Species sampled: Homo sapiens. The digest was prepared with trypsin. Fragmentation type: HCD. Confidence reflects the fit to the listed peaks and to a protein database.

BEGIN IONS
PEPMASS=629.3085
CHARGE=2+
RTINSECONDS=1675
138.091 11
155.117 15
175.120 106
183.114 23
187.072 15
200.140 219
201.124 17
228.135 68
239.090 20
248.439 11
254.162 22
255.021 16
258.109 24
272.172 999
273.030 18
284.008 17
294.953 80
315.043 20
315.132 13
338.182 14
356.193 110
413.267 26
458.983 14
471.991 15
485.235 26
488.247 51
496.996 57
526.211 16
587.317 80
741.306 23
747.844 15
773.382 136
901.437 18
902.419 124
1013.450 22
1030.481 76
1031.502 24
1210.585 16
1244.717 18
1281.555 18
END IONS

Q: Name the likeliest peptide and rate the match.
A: NLQEGQ[+0.9840]VTDPR 0.99

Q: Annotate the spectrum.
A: y1+ (175.120) | y2+ (272.172) | y4+ (488.247) | y5+ (587.317) | y7+ (773.382) | y8+ (902.419) | y9+ (1030.481) | b2+ (228.135) | b3+ (356.193) | b4+ (485.235) | y2-H2O+ (254.162) | y9-NH3+ (1013.450) | b3-H2O+ (338.182) | a2+ (200.140) | int(VT-H2O) (183.114) | int(EG) (187.072) | int(VT) (201.124) | int(QE) (258.109) | int(QEG) (315.132)

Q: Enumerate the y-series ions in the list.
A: y1, y2, y4, y5, y7, y8 and y9.

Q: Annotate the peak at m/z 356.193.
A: m/z 356.193 is identified as b3+, representing the first 3 residues (NLQ), charge 1+.

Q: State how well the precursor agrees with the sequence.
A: The mass error is +2.2 ppm, as the calculated m/z is 629.3071.

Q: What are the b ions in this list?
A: b2, b3 and b4.